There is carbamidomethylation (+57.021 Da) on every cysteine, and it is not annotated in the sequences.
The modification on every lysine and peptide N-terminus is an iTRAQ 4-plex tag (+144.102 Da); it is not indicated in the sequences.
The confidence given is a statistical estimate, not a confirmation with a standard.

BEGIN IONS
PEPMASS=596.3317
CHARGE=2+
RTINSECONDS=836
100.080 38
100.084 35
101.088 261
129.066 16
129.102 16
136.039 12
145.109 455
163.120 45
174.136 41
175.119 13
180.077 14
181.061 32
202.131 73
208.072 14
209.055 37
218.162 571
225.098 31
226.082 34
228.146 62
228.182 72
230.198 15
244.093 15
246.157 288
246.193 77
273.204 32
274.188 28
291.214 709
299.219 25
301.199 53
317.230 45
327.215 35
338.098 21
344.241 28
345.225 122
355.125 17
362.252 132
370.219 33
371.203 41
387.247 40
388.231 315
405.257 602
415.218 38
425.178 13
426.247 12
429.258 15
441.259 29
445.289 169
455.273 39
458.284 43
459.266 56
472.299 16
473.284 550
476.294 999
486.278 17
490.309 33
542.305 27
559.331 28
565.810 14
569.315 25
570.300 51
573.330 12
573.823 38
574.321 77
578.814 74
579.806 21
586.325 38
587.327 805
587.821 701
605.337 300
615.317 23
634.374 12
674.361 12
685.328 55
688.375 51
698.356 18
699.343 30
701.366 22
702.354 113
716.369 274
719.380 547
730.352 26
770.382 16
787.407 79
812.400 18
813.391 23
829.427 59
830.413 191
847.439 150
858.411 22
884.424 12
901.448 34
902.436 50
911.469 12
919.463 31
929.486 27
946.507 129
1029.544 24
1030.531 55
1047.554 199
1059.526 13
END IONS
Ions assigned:
y1 291.214
y2 405.257
y3 476.294
y4 605.337
y5 719.380
y6 847.439
y7 946.507
b1 246.157
b2 345.225
b3 473.284
b4 587.327
b5 716.369
b6 787.407
b7 901.448
y1-H2O 273.204
y1-NH3 274.188
y2-H2O 387.247
y2-NH3 388.231
y3-H2O 458.284
y3-NH3 459.266
y5-H2O 701.366
y5-NH3 702.354
y6-H2O 829.427
y6-NH3 830.413
y6-H2O^2+ 415.218
y7-NH3 929.486
b2-H2O 327.215
b3-H2O 455.273
b4-H2O 569.315
b4-NH3 570.300
b5-H2O 698.356
b5-NH3 699.343
b6-NH3 770.382
b7-NH3 884.424
a1 218.162
a2 317.230
a3 445.289
a4 559.331
a5 688.375
parent-NH3^2+ 587.821
int. NE-H2O 226.082
int. NE 244.093
cleaved tag 145.109
Top candidate: TVQNEANK (confidence 0.99)
Chemical formula: C44[13C]6H86N14[15N]2O17 | Precursor mass error: -0.9 ppm | Explained intensity: 80% | Protein: Fibrinogen beta chain (FGB, P02675) | Position in protein: 360-367 | Neutral mass: 1190.649 Da | Specificity: one end was not made by the enzyme | Order not shown by the fragments: none

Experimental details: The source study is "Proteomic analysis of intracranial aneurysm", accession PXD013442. The origin of the sample is Homo sapiens. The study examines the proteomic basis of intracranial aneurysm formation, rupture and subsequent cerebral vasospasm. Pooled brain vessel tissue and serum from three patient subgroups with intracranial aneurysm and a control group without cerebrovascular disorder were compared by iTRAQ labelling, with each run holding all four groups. Conditions of this sample: material: brain vessel tissue; groups in itraq mix: control and three intracranial aneurysm subgroups (pooled). The digesting enzyme was trypsin. Instrument: LTQ Orbitrap; fragmentation: HCD.